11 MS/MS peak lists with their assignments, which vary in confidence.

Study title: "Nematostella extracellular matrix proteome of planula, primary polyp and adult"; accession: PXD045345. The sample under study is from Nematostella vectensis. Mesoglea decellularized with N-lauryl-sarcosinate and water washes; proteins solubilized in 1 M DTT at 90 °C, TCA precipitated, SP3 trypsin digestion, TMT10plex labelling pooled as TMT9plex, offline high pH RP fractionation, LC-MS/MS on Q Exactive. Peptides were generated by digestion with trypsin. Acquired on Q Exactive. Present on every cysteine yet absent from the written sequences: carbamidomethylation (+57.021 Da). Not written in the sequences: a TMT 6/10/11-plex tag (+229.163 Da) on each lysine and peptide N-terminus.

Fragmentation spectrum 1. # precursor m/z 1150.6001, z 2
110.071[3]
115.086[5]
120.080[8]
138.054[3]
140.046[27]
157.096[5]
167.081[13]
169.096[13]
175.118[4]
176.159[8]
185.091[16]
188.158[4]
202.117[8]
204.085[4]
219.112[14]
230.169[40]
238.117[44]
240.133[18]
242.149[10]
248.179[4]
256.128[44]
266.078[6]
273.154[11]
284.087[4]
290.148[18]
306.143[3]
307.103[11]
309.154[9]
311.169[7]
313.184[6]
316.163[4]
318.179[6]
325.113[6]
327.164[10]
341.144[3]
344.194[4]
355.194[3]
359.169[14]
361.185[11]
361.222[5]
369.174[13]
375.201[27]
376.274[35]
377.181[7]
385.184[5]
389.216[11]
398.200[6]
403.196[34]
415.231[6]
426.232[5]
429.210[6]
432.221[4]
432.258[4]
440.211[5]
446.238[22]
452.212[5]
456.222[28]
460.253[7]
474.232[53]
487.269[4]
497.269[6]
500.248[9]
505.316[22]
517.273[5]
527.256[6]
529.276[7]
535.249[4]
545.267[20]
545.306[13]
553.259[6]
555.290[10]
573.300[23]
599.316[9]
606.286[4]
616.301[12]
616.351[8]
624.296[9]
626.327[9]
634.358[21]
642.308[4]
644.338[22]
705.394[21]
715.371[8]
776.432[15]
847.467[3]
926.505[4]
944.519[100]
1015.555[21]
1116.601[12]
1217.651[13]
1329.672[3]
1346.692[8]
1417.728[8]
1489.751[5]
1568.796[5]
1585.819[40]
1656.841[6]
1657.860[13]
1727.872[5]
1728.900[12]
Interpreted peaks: none made
Sequences that fit: none found
Precursor neutral mass: 2299.186 Da

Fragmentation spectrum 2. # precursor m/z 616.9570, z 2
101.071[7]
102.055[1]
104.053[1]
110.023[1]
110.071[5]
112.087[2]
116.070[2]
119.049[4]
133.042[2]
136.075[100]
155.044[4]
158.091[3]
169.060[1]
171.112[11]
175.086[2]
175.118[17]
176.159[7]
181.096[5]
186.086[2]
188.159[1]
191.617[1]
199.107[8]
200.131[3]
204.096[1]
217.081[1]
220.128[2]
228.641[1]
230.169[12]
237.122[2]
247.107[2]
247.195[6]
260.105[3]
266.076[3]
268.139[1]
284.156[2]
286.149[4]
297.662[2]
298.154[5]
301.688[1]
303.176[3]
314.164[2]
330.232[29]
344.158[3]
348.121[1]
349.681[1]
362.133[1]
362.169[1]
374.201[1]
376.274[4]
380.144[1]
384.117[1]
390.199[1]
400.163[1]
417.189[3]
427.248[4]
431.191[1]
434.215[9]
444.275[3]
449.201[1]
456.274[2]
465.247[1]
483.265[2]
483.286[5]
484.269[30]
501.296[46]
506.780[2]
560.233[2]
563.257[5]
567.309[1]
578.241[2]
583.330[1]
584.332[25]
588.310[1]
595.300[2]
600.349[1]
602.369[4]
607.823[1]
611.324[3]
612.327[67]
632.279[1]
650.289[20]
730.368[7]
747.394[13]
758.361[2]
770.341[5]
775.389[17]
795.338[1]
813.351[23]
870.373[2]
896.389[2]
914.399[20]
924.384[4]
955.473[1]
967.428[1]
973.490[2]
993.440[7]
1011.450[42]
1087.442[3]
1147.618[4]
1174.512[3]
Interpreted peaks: none made
Sequences that fit: not identified
Precursor neutral mass: 1231.899 Da

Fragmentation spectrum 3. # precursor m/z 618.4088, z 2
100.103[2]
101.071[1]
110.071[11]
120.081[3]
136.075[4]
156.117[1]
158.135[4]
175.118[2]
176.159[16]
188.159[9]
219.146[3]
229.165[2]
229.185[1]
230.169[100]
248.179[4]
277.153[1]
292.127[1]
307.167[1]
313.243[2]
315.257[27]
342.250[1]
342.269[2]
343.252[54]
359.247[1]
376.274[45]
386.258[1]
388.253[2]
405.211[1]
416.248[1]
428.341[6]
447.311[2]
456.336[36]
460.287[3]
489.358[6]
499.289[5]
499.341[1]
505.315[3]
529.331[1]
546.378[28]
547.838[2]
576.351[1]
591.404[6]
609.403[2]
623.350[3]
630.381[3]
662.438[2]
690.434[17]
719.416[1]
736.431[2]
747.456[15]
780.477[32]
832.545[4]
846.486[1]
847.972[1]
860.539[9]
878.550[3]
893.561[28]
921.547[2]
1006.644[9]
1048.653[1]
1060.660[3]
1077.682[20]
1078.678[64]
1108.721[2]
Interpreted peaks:
y1 376.274
y2 489.358
y3 546.378
y5 780.477
y6 893.561
b1 343.252
b2 456.336
b4 690.434
b5 747.456
b6 860.539
y1-NH3 359.247
a1 315.257
a2 428.341
a3 591.404
a4 662.438
a6 832.545
parent-H2O++ 609.403
int. LY 277.153
int. YAG 292.127
int. LYAG 405.211
imm Y 136.075
cleaved tag 230.169
Sequences that fit:
* LLYAGIK, tentative, 45%
* another sequence or form, tentative, 55%
Precursor neutral mass: 1234.803 Da

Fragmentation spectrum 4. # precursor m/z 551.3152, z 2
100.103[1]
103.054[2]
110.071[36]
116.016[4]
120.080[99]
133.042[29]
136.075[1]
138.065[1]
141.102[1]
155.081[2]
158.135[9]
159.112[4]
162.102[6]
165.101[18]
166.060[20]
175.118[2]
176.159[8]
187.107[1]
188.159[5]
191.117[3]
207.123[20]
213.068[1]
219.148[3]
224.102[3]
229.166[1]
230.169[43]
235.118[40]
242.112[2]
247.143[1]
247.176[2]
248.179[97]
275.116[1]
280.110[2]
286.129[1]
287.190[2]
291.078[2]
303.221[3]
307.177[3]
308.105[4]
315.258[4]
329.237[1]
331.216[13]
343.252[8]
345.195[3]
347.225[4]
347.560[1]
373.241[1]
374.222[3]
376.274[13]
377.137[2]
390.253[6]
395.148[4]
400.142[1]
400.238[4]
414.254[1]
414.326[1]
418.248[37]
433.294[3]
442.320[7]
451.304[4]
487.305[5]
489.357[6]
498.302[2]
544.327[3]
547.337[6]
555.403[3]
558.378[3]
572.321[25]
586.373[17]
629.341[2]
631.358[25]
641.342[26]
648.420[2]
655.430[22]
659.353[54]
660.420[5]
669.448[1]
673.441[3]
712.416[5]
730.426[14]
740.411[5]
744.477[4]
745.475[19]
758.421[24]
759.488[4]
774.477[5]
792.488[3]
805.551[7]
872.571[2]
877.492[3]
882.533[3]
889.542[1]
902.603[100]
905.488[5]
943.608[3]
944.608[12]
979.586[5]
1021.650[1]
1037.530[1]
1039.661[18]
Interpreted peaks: none made
Sequences that fit: no reliable match
Precursor neutral mass: 1100.616 Da

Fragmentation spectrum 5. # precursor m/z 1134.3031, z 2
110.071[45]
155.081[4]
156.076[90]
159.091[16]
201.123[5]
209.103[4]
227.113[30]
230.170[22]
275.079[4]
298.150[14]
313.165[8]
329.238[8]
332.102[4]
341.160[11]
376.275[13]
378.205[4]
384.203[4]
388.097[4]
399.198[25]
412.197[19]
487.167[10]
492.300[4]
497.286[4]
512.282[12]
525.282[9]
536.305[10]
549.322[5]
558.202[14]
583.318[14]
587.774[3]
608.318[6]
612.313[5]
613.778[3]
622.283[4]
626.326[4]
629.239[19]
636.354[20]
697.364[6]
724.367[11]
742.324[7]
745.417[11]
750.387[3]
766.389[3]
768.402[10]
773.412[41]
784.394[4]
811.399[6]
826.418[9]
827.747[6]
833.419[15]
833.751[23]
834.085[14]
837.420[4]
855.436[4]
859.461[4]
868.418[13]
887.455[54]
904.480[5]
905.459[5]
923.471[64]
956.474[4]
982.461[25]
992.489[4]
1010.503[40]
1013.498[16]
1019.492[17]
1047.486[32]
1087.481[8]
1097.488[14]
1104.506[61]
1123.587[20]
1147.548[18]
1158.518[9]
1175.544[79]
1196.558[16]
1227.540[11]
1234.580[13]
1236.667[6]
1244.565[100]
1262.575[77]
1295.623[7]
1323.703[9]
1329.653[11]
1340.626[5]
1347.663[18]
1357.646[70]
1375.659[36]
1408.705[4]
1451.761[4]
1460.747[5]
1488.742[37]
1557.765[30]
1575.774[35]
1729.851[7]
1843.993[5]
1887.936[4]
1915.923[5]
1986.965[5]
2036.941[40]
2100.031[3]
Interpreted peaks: none made
Sequences that fit: no peptide assigned
Precursor neutral mass: 2266.592 Da

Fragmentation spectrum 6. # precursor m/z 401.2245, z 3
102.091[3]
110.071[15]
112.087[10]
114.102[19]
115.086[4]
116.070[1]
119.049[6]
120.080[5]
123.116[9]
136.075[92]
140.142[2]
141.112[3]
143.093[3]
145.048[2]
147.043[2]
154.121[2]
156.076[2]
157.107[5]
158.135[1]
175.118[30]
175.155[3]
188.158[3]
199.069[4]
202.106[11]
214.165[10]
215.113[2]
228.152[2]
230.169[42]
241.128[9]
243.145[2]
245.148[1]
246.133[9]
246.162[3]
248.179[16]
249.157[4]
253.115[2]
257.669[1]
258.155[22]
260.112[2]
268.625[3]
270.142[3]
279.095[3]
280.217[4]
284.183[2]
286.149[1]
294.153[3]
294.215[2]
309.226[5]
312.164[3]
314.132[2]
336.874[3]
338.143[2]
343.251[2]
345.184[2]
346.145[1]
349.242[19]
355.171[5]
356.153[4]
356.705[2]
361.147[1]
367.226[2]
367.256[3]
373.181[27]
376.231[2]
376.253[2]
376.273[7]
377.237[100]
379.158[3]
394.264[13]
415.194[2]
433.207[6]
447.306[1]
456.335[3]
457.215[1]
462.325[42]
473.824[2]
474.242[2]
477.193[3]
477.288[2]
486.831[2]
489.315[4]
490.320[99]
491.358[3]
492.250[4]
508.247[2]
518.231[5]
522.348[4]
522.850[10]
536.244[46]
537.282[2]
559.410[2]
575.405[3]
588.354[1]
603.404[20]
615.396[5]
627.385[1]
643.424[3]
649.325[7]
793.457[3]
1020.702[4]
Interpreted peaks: none made
Sequences that fit: none found
Precursor neutral mass: 1200.652 Da

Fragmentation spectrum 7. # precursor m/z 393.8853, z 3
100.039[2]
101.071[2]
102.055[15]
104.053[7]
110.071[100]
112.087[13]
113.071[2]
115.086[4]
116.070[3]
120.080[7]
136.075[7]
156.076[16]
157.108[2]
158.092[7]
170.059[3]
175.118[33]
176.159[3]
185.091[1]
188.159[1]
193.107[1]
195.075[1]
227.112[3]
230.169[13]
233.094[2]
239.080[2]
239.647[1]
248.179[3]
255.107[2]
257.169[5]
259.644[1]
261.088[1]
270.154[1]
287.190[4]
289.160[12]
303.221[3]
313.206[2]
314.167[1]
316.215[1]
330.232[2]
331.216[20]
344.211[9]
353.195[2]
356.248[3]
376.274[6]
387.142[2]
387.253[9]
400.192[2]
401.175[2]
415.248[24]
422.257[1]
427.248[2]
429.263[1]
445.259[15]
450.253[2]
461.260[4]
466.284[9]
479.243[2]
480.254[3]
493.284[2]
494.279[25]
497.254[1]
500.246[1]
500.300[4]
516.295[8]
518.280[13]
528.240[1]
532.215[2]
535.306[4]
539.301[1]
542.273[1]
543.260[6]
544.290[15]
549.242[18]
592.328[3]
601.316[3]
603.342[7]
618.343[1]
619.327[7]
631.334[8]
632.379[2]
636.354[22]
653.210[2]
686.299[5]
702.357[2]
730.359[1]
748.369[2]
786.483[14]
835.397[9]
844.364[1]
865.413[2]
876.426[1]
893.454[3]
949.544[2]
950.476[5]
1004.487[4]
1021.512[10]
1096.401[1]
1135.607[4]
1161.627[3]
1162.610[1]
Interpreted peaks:
y1 175.118
y2 331.216
y3++ 239.647
y4 535.306
y5 636.354
y8 893.454
b1 287.190
b2 344.211
b3 415.248
b4 544.290
b6 702.357
y1-H2O 157.108
y1-NH3 158.092
y2-H2O 313.206
y3-NH3 461.260
y4-NH3 518.280
y4-NH3++ 259.644
y5-H2O 618.343
y5-NH3 619.327
y6-NH3 748.369
y8-NH3 876.426
a2 316.215
a3 387.253
a4 516.295
imm E 102.055
imm R-NH3 112.087
imm F 120.080
cleaved tag 230.169
Sequences that fit:
* GGAETGFRR, firm, 99%
Elemental formula: C47[13C]4H83N16[15N]O15 | Protein match: Gelsolin-like domain-containing protein (NEMVEDRAFT_v1g98719, A7RZ87) | Species: Nematostella vectensis | Precursor neutral mass: 1178.634 Da

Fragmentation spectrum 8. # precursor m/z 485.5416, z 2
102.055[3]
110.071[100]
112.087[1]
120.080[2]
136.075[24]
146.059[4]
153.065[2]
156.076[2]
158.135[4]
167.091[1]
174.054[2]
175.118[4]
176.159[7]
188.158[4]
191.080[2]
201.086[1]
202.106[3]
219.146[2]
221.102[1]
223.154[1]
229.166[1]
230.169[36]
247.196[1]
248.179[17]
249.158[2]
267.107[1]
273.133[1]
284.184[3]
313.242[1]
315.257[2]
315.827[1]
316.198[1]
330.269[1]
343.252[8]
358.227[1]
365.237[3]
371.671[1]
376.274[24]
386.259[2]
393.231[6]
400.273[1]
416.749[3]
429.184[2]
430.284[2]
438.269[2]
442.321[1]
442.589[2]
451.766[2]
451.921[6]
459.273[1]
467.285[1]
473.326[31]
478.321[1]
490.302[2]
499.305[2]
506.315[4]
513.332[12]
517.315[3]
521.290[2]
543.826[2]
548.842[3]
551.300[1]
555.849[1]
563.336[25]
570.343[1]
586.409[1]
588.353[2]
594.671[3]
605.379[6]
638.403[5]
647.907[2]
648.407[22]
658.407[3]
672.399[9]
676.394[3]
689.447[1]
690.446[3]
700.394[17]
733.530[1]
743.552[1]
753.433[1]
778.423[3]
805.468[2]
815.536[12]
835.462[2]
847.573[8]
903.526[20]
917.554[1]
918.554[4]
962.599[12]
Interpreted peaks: none made
Sequences that fit: no reliable match
Precursor neutral mass: 969.069 Da

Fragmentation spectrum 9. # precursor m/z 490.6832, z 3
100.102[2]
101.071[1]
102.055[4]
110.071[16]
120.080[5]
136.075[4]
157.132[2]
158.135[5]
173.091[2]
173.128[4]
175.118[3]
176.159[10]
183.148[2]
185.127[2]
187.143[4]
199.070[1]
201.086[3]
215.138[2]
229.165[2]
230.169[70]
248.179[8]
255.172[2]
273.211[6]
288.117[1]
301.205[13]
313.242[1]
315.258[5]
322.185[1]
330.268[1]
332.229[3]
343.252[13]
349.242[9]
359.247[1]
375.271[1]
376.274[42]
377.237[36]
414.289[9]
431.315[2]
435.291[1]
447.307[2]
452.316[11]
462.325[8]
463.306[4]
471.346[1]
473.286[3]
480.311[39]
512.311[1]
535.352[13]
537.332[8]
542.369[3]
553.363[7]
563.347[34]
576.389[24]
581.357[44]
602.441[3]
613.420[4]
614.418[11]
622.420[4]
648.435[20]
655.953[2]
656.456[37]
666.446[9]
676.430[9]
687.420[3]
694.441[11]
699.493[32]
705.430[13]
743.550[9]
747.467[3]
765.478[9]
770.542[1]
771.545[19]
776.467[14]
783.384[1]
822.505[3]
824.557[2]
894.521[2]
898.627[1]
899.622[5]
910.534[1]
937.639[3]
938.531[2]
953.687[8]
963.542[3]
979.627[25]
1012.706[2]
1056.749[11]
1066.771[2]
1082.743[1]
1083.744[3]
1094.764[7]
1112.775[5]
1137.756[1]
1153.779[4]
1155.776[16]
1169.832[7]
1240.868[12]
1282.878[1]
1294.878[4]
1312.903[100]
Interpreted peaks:
y1 376.274
y3 602.441
y4 699.493
y5 1056.749
y6 1169.832
b1 301.205
b2 414.289
b3 771.545
b6 1094.764
y1-NH3 359.247
y2-H2O 471.346
a1 273.211
a3 743.550
a6 1066.771
cleaved tag 230.169
Sequences that fit:
* AIKPILK, fair, 80%
* another sequence or form, speculative, 20%
Precursor neutral mass: 1469.028 Da

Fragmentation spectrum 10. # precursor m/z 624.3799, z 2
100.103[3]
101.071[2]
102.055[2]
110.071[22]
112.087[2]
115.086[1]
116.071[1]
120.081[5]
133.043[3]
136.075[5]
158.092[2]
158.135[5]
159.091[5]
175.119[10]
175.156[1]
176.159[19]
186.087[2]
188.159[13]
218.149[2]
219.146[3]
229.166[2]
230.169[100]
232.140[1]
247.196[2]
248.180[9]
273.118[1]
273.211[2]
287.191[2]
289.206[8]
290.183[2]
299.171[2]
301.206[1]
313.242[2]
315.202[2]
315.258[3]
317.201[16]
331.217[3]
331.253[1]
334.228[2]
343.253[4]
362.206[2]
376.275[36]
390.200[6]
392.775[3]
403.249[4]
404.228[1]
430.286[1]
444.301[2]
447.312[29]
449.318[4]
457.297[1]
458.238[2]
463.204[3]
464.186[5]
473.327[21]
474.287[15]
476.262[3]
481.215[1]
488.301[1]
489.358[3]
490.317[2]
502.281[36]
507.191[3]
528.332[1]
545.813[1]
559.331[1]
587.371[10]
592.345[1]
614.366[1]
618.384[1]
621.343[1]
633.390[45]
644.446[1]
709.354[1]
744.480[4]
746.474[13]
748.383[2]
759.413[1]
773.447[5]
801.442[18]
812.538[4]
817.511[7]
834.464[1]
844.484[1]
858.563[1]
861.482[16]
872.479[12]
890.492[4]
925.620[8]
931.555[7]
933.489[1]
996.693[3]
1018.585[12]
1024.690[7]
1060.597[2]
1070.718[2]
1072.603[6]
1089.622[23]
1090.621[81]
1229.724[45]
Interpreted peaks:
y1 376.275
y2 447.312
y3 633.390
y4 746.474
y5 817.511
y6 931.555
b1 317.201
b3 502.281
b5 801.442
b6 872.479
y2-NH3 430.286
a1 289.206
a2 403.249
a3 474.287
a5 773.447
a6 844.484
int. NAI 299.171
imm W 159.091
cleaved tag 230.169
Sequences that fit:
* SNAIWAK, good, 90%
Elemental formula: C52[13C]8H96N12[15N]2O14 | Protein match: Uncharacterized protein (NEMVEDRAFT_v1g85128, A7RKJ9) | Species: Nematostella vectensis | Precursor neutral mass: 1246.745 Da

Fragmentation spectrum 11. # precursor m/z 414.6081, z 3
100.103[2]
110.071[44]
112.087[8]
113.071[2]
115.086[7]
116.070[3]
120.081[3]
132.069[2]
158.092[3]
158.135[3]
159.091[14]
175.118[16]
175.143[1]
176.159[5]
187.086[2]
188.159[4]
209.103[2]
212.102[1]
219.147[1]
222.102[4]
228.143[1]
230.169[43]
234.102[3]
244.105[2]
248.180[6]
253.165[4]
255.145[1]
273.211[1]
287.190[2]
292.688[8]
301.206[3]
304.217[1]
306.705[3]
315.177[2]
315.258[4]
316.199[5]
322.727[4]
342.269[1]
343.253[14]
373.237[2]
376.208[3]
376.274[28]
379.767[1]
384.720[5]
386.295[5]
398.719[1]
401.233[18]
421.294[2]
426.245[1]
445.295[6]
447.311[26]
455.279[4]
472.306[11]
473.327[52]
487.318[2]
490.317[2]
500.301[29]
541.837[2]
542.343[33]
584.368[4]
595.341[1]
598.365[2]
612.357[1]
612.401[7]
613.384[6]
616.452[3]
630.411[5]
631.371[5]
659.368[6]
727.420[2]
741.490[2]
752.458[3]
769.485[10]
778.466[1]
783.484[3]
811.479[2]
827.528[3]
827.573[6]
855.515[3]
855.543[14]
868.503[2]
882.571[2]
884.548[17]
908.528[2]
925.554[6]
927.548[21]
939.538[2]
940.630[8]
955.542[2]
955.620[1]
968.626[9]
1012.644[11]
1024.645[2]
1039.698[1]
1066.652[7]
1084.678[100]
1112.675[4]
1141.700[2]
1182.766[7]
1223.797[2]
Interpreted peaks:
y1 376.274
y2 473.327
y5++ 421.294
y6 955.620
b1 287.190
b2 401.233
b3 500.301
b4 613.384
b5 769.485
y3-NH3 612.401
y3-NH3++ 306.705
b5-NH3 752.458
a2 373.237
a3 472.306
a5 741.490
imm R-NH3 112.087
cleaved tag 230.169
Sequences that fit:
* GNVLRPK, good, 90%
Elemental formula: C50[13C]8H102N14[15N]2O13 | Protein match: Sepiapterin reductase (NEMVEDRAFT_v1g161481, A7RQ68) | Species: Nematostella vectensis | Precursor neutral mass: 1240.802 Da